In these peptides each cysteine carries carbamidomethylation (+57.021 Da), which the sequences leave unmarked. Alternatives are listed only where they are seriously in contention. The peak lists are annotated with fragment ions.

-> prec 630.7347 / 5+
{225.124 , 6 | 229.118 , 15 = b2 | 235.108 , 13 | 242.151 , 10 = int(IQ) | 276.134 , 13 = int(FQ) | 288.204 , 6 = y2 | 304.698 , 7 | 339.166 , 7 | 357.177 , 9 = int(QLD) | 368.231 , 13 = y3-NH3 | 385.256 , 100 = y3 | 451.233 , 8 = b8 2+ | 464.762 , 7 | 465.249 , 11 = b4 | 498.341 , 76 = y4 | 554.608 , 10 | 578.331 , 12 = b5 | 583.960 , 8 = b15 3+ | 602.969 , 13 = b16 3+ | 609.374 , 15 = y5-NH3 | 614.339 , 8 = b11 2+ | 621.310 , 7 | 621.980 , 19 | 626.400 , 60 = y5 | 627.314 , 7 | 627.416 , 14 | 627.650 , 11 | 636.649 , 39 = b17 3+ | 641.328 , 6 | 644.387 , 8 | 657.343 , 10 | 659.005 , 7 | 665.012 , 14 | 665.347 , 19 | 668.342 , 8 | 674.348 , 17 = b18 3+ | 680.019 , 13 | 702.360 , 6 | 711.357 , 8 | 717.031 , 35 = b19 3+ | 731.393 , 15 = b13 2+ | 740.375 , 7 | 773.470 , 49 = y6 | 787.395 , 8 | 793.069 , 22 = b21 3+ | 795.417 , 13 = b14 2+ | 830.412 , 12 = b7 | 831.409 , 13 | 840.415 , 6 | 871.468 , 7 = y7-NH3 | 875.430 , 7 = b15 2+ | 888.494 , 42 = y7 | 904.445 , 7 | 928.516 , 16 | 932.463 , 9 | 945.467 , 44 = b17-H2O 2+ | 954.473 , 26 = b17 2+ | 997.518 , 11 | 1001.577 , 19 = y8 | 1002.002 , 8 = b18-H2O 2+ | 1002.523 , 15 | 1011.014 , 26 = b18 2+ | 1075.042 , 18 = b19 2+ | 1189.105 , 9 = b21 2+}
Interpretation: IDVHLHDALGRPHQCGTIQLDFQLPLR
Est. probability: 99%
Explained intensity: 72%
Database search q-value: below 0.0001
Source protein: Threonine--tRNA ligase, mitochondrial (TARS2, Q9BW92)
Location: 540-566
Species: Homo sapiens

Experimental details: Taxonomy: Homo sapiens. Sample conditions: time: 7 h; method: label-free. Protein digestion was performed with trypsin. Dissociation method: HCD.